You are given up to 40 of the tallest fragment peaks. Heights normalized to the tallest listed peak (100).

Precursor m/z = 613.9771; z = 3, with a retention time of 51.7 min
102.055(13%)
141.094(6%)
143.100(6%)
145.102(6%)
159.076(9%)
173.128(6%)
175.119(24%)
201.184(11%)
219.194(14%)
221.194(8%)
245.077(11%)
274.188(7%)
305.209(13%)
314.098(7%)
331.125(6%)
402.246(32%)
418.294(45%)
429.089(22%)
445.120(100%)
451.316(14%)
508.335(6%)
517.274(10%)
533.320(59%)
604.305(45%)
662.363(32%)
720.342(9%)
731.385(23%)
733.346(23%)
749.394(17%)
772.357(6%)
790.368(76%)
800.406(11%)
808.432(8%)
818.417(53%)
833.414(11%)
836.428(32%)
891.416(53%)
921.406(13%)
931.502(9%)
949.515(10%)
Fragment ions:
y1: 175.119
y2: 274.188
y3: 402.246
y4: 517.274
y5: 604.305
y6: 733.346
y7: 790.368
y8: 891.416
b1: 418.294
b2: 533.320
b3: 662.363
b4: 749.394
b5: 836.428
b6: 949.515
y7-H2O: 772.357
b4-H2O: 731.385
b5-H2O: 818.417
b6-H2O: 931.502
a5: 808.432
int TG: 159.076
int DE: 245.077
int SDQ: 331.125
immonium E: 102.055
tag ion: 305.209
Ranked matches:
1) (itraq8)-IDESSLTGESDQVR (prob. 0.99)
Mods: an iTRAQ 8-plex tag on the N-terminus; Molecular formula: C68[13C]7H126N21[15N]O31; Mass error: -3.8 ppm; Explained intensity: 71%; Protein match: Plasma membrane calcium-transporting ATPase 2 (Atp2b2, P11506); Neutral mass: 1838.909 Da

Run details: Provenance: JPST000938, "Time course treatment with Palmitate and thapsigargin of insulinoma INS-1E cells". Taxonomy: Rattus rattus. The protease here was trypsin. The peptide ions were fragmented by HCD; the mass spectrometer was LTQ Orbitrap Velos.